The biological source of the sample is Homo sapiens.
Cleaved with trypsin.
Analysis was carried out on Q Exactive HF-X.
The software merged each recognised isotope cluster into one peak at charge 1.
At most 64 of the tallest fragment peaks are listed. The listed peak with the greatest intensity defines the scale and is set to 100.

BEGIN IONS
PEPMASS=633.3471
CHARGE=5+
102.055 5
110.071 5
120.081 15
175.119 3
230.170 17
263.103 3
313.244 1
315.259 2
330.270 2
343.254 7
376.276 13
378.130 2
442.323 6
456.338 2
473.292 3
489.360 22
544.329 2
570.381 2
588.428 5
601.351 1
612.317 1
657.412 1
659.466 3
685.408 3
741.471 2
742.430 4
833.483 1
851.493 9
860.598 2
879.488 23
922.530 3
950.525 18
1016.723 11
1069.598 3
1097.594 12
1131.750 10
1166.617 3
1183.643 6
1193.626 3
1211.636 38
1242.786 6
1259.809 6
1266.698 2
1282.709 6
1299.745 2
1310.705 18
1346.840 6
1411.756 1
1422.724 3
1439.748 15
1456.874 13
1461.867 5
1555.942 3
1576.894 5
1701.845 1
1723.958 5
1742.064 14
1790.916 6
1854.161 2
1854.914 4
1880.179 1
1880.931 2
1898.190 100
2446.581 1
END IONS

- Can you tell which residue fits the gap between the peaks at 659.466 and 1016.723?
  Spacing 357.257 -> lysine (K) with a TMT 6/10/11-plex tag, residue mass 357.258.

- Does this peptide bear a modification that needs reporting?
  Yes, it carries a TMT 6/10/11-plex tag on the N-terminus, deamidation on N4, a TMT 6/10/11-plex tag on K18 and a TMT 6/10/11-plex tag on K22.

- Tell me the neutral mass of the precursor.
  Multiplying (m/z − 1.00728) by 5 gives a neutral mass of 3161.699 Da.

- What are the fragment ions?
  102.055	imm. E
110.071	imm. H
120.081	imm. F
230.170	cleaved tag
263.103	int. FD
315.259	a1
343.254	b1
376.276	y1
378.130	int. FDD
456.338	b2
473.292	int. DK[TMT6plex]
489.360	y2
544.329	int. DK[TMT6plex]A
570.381	b3
588.428	y3
601.351	int. QDK[TMT6plex]
657.412	a4
659.466	y4
685.408	b4
742.430	b5
851.493	a6
879.488	b6
922.530	a7
950.525	b7
1016.723	y5
1069.598	a8
1097.594	b8
1131.750	y6
1183.643	a9
1193.626	b9-H2O
1211.636	b9
1242.786	y7-NH3
1259.809	y7
1282.709	a10
1310.705	b10
1346.840	y8
1411.756	a11
1422.724	b11-NH3
1439.748	b11
1461.867	y9
1576.894	y10
1701.845	b13
1723.958	y11

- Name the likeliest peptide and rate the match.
  [TMT6plex]-ILNN[Deamidated]GHAFNVEFDDSQDK[TMT6plex]AVLK[TMT6plex] 0.98

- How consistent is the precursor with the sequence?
  Error +0.8 ppm vs. calculated m/z 633.3466.

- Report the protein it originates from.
  Carbonic anhydrase 2 (CA2, P00918), residues 59 to 80.

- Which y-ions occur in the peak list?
  y1, y2, y3, y4, y5, y6, y7, y8, y9, y10 and y11.

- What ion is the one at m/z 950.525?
  Peak at m/z 950.525, assigned b7: the first 7 residues (ILNNGHA), charge 1+.